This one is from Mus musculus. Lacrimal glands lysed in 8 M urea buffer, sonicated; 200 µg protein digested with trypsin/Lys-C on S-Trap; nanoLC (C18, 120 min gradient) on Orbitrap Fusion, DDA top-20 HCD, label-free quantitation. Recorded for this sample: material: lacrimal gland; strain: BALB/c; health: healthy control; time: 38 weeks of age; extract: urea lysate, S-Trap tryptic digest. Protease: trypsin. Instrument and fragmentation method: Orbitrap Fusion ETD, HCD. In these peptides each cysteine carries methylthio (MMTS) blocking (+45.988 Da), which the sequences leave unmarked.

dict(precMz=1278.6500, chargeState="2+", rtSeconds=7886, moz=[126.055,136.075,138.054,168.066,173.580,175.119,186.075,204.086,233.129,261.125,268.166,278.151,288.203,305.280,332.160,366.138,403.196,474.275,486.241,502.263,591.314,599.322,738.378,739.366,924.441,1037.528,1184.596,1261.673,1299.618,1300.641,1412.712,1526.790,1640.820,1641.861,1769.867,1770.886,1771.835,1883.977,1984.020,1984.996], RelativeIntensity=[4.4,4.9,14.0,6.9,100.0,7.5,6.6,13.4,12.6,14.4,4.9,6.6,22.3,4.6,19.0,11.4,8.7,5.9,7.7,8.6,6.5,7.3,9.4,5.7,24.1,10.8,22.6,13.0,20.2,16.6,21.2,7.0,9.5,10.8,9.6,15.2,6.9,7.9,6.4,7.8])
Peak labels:
175.119,y1
288.203,y2
591.314,y5
738.378,y6
924.441,y8
1037.528,y9
1184.596,y10
1299.618,y11
1412.712,y12
1640.820,y14
1769.867,y15
1984.020,y17
268.166,b3
502.263,b5
474.275,a5
332.160,int. PYA
403.196,int. PYAA
136.075,Imm-Y
Interpretation: GLPYAATIEDILDFLGEFSTDIR (0.99)
Molecular formula: C117H178N26O38
Calculated mass: 2555.2795 Da
Matched intensity: 42%
Bond coverage: 14 of 22
Observed mass: 2555.285 Da